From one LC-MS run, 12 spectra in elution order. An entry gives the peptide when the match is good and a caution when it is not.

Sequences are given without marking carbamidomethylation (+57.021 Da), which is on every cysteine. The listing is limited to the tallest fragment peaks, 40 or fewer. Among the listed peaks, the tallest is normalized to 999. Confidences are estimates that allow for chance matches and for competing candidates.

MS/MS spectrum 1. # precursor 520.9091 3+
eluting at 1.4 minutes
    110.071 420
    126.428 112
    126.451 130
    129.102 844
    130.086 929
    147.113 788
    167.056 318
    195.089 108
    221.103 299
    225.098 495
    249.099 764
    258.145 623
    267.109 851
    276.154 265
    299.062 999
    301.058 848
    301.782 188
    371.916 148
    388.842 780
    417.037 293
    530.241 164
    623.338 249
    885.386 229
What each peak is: y1 (147.113) | y2 (276.154) | y5 (623.338) | y7 (885.386) | b2 (267.109) | y1-H2O (129.102) | y1-NH3 (130.086) | y2-H2O (258.145) | b2-H2O (249.099) | internal HG (195.089) | internal HS (225.098) | immonium H (110.071)
Candidate: EHSHGKDM[Oxidation]AYIEK
Confidence: 0.90
Modified residues: oxidation on M8
Calculated monoisotopic mass: 1559.7038 Da
Share of listed intensity explained: 61%
From protein: homocitrate synthase (SMACR_00737, A0A8S8ZY16)

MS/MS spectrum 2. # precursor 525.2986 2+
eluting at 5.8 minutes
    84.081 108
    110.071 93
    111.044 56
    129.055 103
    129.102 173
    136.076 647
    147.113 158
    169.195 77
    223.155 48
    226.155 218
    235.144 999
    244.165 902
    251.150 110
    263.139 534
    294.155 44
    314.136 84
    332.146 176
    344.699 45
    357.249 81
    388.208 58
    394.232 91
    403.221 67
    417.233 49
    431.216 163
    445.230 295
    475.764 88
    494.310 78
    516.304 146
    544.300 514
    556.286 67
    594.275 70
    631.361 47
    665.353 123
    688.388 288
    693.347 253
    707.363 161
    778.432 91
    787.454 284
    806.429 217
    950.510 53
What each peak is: y1 (147.113) | y2 (244.165) | y3 (357.249) | y4 (494.310) | y5 (631.361) | y6 (688.388) | y6++ (344.699) | y7 (787.454) | y7++ (394.232) | y8 (950.510) | y8++ (475.764) | b2 (263.139) | b5 (556.286) | b6 (693.347) | b7 (806.429) | y1-H2O (129.102) | y2-H2O (226.155) | a2 (235.144) | a6 (665.353) | a7 (778.432) | internal HI-CO (223.155) | internal HI (251.150) | internal VGH (294.155) | internal GHH (332.146) | internal HHI (388.208) | internal VGHH (431.216) | internal GHHI (445.230) | immonium K-NH3 (84.081) | immonium H (110.071) | immonium Y (136.076)
Candidate: VYVGHHIPK
Confidence: 0.99
Modified residues: none
Calculated monoisotopic mass: 1048.5818 Da
Share of listed intensity explained: 83%
From protein: Polyadenylate-binding protein (SMACR_03445, A0A8S8ZXM2)

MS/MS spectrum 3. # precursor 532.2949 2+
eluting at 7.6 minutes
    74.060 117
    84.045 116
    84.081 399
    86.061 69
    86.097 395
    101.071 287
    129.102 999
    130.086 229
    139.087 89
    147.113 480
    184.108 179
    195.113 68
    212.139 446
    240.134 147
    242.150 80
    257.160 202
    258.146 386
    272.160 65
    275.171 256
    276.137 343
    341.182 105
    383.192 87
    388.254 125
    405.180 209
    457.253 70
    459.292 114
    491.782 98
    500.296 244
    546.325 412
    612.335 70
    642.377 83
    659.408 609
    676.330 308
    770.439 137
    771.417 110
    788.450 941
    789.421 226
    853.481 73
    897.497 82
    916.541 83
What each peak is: y1 (147.113) | y2 (275.171) | y3 (388.254) | y4 (459.292) | y5 (546.325) | y6 (659.408) | y7 (788.450) | y8 (916.541) | b2 (276.137) | b3 (405.180) | b6 (676.330) | b7 (789.421) | y1-H2O (129.102) | y1-NH3 (130.086) | y2-H2O (257.160) | y2-NH3 (258.146) | y6-NH3 (642.377) | y7-H2O (770.439) | b2-CH4SO (212.139) | b3-CH4SO (341.182) | b6-CH4SO (612.335) | b8-CH4SO (853.481) | precursor-CH4SO++ (500.296) | internal LQ (242.150) | internal LSA (272.160) | immonium E-H2O (84.045) | immonium K-NH3 (84.081) | immonium L/I (86.097) | immonium Q (101.071)
Candidate: M[Oxidation]KELSALQK
Confidence: 0.99
Modified residues: oxidation on M1
Calculated monoisotopic mass: 1062.5743 Da
Share of listed intensity explained: 88%
From protein: Phosducin domain-containing protein (SMACR_01301, A0A8S8ZZS1)

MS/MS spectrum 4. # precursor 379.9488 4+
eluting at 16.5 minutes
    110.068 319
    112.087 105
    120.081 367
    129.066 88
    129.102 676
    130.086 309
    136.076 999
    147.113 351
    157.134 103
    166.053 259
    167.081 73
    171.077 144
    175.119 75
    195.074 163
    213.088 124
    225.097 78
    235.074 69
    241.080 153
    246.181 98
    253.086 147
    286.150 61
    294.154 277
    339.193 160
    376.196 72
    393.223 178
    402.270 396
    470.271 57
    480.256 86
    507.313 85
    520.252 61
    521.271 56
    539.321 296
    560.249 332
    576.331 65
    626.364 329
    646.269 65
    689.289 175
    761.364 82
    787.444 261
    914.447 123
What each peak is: y1 (147.113) | y2 (246.181) | y4 (402.270) | y5 (539.321) | y6 (626.364) | y9++ (470.271) | y1-H2O (129.102) | y1-NH3 (130.086) | b2-H2O (241.080) | b4-H2O (560.249) | b5-H2O (689.289) | internal SH (225.097) | internal RE (286.150) | internal HGV (294.154) | internal HGVV (393.223) | internal YREA (520.252) | immonium R-NH3 (112.087) | immonium Y (136.076)
Candidate: EEYREAISHGVVK
Confidence: 0.99
Modified residues: none
Calculated monoisotopic mass: 1515.7682 Da
Share of listed intensity explained: 62%
From protein: Fructose-bisphosphate aldolase (SMACR_08213, A0A8S8ZDL3)

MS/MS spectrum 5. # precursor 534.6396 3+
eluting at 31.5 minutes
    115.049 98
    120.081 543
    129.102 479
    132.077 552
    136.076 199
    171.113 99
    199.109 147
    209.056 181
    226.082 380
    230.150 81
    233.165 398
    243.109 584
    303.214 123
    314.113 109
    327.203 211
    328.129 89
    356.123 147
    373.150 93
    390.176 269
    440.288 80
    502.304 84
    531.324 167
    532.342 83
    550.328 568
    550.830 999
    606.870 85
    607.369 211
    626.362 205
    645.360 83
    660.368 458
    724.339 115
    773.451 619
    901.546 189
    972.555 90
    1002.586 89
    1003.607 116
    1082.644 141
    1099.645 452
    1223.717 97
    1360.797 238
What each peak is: y2 (303.214) | y4 (531.324) | y5 (660.368) | y6 (773.451) | y7 (901.546) | y8 (1002.586) | y9 (1099.645) | y9++ (550.328) | y10++ (606.870) | b2 (243.109) | b3 (390.176) | y1-H2O (129.102) | b2-NH3 (226.082) | b3-NH3 (373.150) | internal PT-CO (171.113) | internal PT (199.109) | internal TK (230.150) | internal PTK (327.203) | internal IPTK (440.288) | immonium F (120.081)
Candidate: NQFIPTKLEVERK
Confidence: 0.99
Modified residues: none
Calculated monoisotopic mass: 1600.8937 Da
Share of listed intensity explained: 57%
From protein: Uncharacterized protein (SMACR_12071, A0A8S8ZY69)

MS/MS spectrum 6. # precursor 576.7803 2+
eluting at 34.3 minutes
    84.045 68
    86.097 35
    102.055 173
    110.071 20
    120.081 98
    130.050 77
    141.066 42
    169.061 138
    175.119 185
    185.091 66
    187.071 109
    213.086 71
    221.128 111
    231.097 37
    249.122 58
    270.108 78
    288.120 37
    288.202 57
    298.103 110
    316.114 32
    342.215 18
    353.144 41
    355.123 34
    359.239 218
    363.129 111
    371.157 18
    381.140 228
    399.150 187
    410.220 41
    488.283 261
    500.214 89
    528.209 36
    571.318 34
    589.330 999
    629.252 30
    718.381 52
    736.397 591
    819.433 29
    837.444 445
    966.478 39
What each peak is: y1 (175.119) | y2 (288.202) | y3 (359.239) | y4 (488.283) | y5 (589.330) | y6 (736.397) | y7 (837.444) | y8 (966.478) | b2 (187.071) | b3 (316.114) | y3-NH3 (342.215) | y5-H2O (571.318) | y6-H2O (718.381) | y7-H2O (819.433) | y7-H2O++ (410.220) | b2-H2O (169.061) | b3-H2O (298.103) | b4-H2O (399.150) | a1 (102.055) | a3 (288.120) | internal ET-H2O (213.086) | internal TF-CO (221.128) | internal ET (231.097) | internal TF (249.122) | immonium E-H2O (84.045) | immonium L/I (86.097) | immonium F (120.081)
Candidate: EGETFTEAIR
Confidence: 0.99
Modified residues: none
Calculated monoisotopic mass: 1151.5459 Da
Share of listed intensity explained: 83%
From protein: KOW domain-containing protein (SMACR_06238, A0A8S8ZMT1)

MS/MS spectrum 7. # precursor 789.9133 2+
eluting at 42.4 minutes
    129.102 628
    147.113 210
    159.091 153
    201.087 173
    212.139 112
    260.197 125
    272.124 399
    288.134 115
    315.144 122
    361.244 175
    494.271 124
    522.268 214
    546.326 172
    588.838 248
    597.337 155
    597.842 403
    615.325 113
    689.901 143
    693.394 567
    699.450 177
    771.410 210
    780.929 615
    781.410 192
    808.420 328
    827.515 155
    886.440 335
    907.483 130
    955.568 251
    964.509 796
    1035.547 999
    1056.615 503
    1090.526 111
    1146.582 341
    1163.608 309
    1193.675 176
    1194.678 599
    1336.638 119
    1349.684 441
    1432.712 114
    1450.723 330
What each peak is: y1 (147.113) | y2 (260.197) | y3 (361.244) | y5 (546.326) | y6 (693.394) | y7 (808.420) | y8 (907.483) | y9 (964.509) | y10 (1035.547) | y11 (1163.608) | y12 (1349.684) | y13 (1450.723) | b5 (615.325) | b7 (771.410) | b8 (886.440) | b10 (1090.526) | b13 (1432.712) | y1-H2O (129.102) | y11-NH3 (1146.582) | b2-H2O (212.139) | precursor-NH3++ (781.410) | internal TW (288.134) | internal WQ (315.144) | immonium W (159.091)
Candidate: KTWQAGVDFGQTLK
Confidence: 0.90
Modified residues: none
Calculated monoisotopic mass: 1577.8202 Da
Share of listed intensity explained: 62%
From protein: Uncharacterized protein (SMACR_05524, A0A8S8ZZB1)
Likely interfering peptide: AEAIHTQQGLLGALR/2 at m/z 789.44, with b2 (201.087) | b3 (272.124) | b5 (522.268) | y7 (699.450) | y8 (827.515) | y9 (955.568) | y10 (1056.615) | y11 (1193.675)

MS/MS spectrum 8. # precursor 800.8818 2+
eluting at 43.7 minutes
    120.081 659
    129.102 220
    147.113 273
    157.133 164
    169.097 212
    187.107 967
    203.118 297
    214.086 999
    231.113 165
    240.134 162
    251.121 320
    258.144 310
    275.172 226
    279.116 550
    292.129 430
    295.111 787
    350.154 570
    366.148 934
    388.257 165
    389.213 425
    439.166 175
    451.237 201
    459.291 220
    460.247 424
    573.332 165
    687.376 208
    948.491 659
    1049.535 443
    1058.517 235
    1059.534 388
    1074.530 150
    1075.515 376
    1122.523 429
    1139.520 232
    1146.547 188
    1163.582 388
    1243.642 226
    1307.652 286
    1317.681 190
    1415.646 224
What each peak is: y1 (147.113) | y2 (275.172) | y3 (388.257) | y4 (459.291) | y10 (1122.523) | b2 (295.111) | b3 (366.148) | y1-H2O (129.102) | y2-NH3 (258.144) | b2-CH4SO (231.113) | immonium F (120.081)
Candidate: FM[Oxidation]AIAEQM[Oxidation]GMALQK
Confidence: 0.75
Also possible: FM[Oxidation]AIAEQMGM[Oxidation]ALQK (prob. 0.20)
From protein: 5-oxoprolinase (SMACR_03136, A0A8S8ZXX1)
Likely interfering peptide: SGFM[Oxidation]NTFNNLAGGGAK/2 at m/z 801.37, with b3 (292.129) | y5 (389.213) | b4 (439.166) | y7 (573.332) | y8 (687.376) | y10 (948.491) | y11 (1049.535) | y12 (1163.582)

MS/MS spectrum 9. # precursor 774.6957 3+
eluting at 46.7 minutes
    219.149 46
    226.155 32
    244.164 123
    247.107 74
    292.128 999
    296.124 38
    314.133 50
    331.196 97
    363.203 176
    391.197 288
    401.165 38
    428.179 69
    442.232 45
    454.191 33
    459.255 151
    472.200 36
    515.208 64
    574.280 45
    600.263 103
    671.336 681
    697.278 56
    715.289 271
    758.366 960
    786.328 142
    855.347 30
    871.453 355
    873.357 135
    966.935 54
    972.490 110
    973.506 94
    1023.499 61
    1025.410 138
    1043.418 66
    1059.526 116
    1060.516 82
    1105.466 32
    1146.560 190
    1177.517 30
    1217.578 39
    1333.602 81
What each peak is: y2 (244.164) | y3 (331.196) | y4 (459.255) | y5 (574.280) | y6 (671.336) | y7 (758.366) | y8 (871.453) | y9 (972.490) | y10 (1059.526) | y11 (1146.560) | b3 (292.128) | b4 (391.197) | b11 (1105.466) | y2-H2O (226.155) | y4-NH3 (442.232) | a4 (363.203) | internal PSE-H2O (296.124) | internal PSE (314.133) | internal PSES (401.165) | internal SPDQ (428.179) | internal PSESA (472.200) | internal PSESAQ (600.263)
Candidate: SGFVPSESAQDASSTLSPDQSPK
Confidence: 0.99
Modified residues: none
Calculated monoisotopic mass: 2321.0659 Da
Share of listed intensity explained: 76%
From protein: Tricalbin (SMACR_02980, A0A8S8ZX74)

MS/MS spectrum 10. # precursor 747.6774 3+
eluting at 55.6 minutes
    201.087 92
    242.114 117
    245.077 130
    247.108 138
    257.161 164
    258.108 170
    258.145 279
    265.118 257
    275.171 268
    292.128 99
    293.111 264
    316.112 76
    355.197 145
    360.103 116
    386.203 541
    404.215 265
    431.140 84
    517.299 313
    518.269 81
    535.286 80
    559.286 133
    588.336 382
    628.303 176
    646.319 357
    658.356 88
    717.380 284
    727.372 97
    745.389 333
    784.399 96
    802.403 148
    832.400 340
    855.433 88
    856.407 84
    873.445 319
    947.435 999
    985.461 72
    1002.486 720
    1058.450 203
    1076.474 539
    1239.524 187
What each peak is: y2 (275.171) | y3 (404.215) | y4 (517.299) | y5 (588.336) | y6 (717.380) | y7 (832.400) | y8 (947.435) | y9 (1076.474) | y10 (1239.524) | b3 (242.114) | b4 (355.197) | b6 (646.319) | b7 (745.389) | b8 (802.403) | b9 (873.445) | b10 (1002.486) | y2-H2O (257.161) | y2-NH3 (258.145) | y3-H2O (386.203) | y9-H2O (1058.450) | b6-H2O (628.303) | b7-H2O (727.372) | b8-H2O (784.399) | b9-H2O (855.433) | b9-NH3 (856.407) | b10-NH3 (985.461) | internal AE (201.087) | internal ED (245.077) | internal EQ (258.108) | internal EY-CO (265.118) | internal YQ (292.128) | internal EY (293.111) | internal DEA (316.112) | internal EDD (360.103) | internal DDEA (431.140) | internal PGLYQ (559.286) | internal PGLYQV (658.356)
Candidate: SPGLYQVGAEYEDDEALEQK
Confidence: 0.98
Modified residues: none
Calculated monoisotopic mass: 2240.0121 Da
Share of listed intensity explained: 97%
From protein: RNA helicase (SMACR_04342, A0A8S9A3V3)

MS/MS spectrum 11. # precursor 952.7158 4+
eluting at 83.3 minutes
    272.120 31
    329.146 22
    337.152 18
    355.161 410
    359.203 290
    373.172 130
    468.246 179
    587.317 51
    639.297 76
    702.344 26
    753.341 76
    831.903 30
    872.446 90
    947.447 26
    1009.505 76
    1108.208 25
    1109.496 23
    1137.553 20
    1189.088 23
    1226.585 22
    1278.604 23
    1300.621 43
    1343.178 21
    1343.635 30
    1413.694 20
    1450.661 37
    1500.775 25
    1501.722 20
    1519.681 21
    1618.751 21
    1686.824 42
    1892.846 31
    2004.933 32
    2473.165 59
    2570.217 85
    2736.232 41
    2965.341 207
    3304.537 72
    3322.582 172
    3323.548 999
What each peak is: y3 (359.203) | y5 (587.317) | y6 (702.344) | y8 (872.446) | y10 (1137.553) | y11 (1300.621) | y12 (1413.694) | y14 (1686.824) | y22 (2473.165) | y23 (2570.217) | y31 (3322.582) | y31+++ (1108.208) | b2 (272.120) | b3 (373.172) | b9 (1009.505) | y31-H2O (3304.537) | b3-H2O (355.161) | b4-H2O (468.246) | b20-H2O (2004.933) | internal PPSELD (639.297)
Candidate: [Acetyl]-TQTLPPSELDGGPPPPHGDSVWSIYQHGIDIDPSR
Confidence: 0.90
Modified residues: acetylation on the N-terminus
Calculated monoisotopic mass: 3806.8176 Da
Share of listed intensity explained: 53%
From protein: AMP-dependent synthetase/ligase domain-containing protein (SMACR_06058, A0A8S8ZJX8)

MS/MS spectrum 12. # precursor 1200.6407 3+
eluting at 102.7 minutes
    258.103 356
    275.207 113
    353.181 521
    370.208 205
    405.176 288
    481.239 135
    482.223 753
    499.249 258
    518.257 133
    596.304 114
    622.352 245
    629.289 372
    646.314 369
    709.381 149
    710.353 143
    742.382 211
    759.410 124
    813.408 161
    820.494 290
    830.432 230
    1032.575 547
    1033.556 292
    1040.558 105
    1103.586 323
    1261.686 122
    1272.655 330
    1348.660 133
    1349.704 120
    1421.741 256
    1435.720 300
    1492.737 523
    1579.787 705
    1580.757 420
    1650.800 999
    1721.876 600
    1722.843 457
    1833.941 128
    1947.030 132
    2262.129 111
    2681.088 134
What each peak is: y2 (275.207) | y5 (622.352) | y7 (820.494) | y9 (1032.575) | y12 (1261.686) | y14 (1435.720) | y15 (1492.737) | y16 (1579.787) | y18 (1721.876) | y23 (2262.129) | b3 (370.208) | b4 (499.249) | b5 (646.314) | b6 (759.410) | b7 (830.432) | y14-H2O++ (709.381) | b3-NH3 (353.181) | b4-H2O (481.239) | b4-NH3 (482.223) | b5-NH3 (629.289) | b6-NH3 (742.382) | b7-NH3 (813.408) | b9-NH3 (1040.558) | internal QEF (405.176) | internal IQEF (518.257) | internal PALANE (596.304)
Candidate: QIQEFIALNPALANELLAASGSSGTAPDVVEAFKK
Confidence: 0.90
Modified residues: none
Calculated monoisotopic mass: 3598.8883 Da
Share of listed intensity explained: 65%
From protein: Glycylpeptide N-tetradecanoyltransferase (SMACR_07452, A0A8S8ZCQ8)

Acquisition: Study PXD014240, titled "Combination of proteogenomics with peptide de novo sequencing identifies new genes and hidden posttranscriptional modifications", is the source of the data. The sample material stems from Sordaria macrospora. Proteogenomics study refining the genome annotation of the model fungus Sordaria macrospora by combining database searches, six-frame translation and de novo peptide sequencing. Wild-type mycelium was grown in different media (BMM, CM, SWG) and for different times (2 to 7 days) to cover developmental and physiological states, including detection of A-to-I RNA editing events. Recorded for this sample: strain: R19027 (wild type); genotype: wild type; genome: PRJNA391581; material: mycelium; time: 7 days; medium: BMM liquid medium; method: trypsin digestion, pH 8. Proteolysis was carried out with trypsin.